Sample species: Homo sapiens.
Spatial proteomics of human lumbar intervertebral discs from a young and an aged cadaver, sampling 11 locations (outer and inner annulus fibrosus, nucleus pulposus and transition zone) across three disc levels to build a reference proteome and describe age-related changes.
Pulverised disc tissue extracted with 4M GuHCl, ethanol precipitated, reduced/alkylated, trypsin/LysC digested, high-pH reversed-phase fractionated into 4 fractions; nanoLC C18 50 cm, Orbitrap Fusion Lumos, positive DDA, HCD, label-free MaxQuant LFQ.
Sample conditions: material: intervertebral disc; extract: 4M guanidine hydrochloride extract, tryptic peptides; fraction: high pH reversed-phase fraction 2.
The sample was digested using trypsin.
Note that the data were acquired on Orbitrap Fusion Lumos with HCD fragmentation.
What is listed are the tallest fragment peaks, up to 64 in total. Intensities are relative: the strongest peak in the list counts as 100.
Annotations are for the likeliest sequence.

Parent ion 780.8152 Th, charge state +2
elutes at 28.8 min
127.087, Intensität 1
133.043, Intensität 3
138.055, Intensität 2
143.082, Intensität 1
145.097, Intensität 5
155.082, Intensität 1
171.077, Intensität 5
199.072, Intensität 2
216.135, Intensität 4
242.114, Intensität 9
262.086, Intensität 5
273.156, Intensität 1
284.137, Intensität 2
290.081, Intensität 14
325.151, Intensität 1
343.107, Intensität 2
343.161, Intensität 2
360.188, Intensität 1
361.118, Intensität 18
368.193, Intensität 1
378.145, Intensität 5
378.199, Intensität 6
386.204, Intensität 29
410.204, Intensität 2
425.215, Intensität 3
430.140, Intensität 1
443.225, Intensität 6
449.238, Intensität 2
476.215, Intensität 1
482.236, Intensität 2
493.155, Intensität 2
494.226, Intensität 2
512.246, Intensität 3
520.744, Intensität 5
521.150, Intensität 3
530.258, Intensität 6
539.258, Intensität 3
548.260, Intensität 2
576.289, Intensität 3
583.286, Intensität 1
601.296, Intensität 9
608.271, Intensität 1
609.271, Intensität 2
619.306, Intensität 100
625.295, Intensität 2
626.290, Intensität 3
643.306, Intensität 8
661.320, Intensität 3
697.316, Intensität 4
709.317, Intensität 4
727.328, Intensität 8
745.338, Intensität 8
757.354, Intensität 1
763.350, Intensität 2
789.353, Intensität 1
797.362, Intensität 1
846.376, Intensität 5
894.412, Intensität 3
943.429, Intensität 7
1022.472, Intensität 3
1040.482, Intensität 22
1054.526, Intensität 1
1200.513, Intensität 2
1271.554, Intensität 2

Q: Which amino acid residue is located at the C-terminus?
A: Residue: glutamine (Q).

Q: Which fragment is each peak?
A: y2 +HQ at 284.137, y4 +PT at 482.236, y5 +G at 539.258, y6 +S at 626.290, y7 +Y at 789.353, y8 +G at 846.376, y9 +P at 943.429, y10 +P at 1040.482, y10(2+) at 520.744, y11 +C(+57.02) at 1200.513, y12 +A at 1271.554, b2 +C(+57.02)E at 290.081, b3 +A at 361.118, b4 +C(+57.02) at 521.150, y10-H2O at 1022.472, b3-H2O at 343.107, a1 at 133.043, a2 at 262.086, a4 at 493.155, int. SGP at 242.114, int. SGPT at 343.161

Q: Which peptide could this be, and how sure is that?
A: {"C(+57.02)EAC(+57.02)PPGYSGPTHQ": "99%"}

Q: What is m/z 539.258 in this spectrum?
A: Peak m/z 539.258 -> y5: the last 5 residues (GPTHQ), charge 1+.

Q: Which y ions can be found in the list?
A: y2, y4, y5, y6, y7, y8, y9, y10, y11 and y12.